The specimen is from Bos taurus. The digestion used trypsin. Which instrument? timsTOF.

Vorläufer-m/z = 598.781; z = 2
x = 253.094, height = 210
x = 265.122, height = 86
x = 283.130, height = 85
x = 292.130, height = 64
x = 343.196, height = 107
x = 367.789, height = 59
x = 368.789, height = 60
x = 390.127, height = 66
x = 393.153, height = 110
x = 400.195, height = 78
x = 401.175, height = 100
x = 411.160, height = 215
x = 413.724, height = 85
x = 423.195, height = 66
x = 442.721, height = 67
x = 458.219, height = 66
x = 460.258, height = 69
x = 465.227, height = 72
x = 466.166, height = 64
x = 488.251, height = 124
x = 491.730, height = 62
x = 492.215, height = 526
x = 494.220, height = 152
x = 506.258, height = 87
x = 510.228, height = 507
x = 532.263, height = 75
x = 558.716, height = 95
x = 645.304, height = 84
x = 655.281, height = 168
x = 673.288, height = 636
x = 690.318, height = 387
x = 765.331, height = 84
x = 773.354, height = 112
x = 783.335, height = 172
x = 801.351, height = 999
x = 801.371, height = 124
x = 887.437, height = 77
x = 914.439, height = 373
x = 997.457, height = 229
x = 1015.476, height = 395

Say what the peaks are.
253.094: b2; 265.122: y2-18; 283.130: y2; 292.130: YQ internal; 343.196: QLT internal; 393.153: b4-18; 401.175: b7^2; 411.160: b4; 492.215: b5-18; 506.258: y4-18; 510.228: b5; 532.263: y9-18^2; 655.281: b6-18; 673.288: b6; 773.354: a7; 783.335: b7-18; 801.351: b7; 914.439: b8; 997.457: b9-18; 1015.476: b9

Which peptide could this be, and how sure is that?
DHASVYQLTY
Match confidence: confident